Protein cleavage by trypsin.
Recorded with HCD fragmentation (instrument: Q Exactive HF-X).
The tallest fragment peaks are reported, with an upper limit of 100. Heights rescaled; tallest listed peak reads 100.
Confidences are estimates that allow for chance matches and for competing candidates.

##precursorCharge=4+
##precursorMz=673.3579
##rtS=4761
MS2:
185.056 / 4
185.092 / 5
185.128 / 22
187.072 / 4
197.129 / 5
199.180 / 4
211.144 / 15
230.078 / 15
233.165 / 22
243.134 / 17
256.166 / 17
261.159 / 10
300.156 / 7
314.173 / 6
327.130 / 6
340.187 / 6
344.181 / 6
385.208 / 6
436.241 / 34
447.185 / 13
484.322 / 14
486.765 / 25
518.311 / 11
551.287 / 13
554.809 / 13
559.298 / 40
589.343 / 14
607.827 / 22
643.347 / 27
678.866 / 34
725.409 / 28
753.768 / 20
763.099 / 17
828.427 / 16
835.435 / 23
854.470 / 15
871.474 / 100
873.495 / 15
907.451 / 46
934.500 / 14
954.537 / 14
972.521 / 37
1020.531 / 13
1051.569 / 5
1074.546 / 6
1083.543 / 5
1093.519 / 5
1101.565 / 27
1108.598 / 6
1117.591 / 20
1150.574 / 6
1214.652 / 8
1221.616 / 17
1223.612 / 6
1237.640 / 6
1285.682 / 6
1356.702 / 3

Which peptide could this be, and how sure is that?
LFKPSFDVTDALAALETPNAASQKR, 0.99

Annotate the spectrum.
y8 (871.474) | y9 (972.521) | y13^2 (678.866) | y8^2 (436.241) | y12^2 (643.347) | y10 (1101.565) | y9^2 (486.765) | b7 (835.435) | int AL (185.128) | a2 (233.165) | y11^2 (607.827) | int ALA (256.166) | int LE (243.134) | b11 (1221.616) | b8 (934.500) | y5 (589.343) | int PSFD (447.185) | y10^2 (551.287) | b2 (261.159) | y11 (1214.652) | int DAL (300.156) | int ALE (314.173) | y12 (1285.682) | int LET (344.181) | b10 (1150.574) | int AALE (385.208) | int PS (185.092) | int DA (187.072)

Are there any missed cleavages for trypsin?
The missed-cleavage count is 1, with no cut after K24.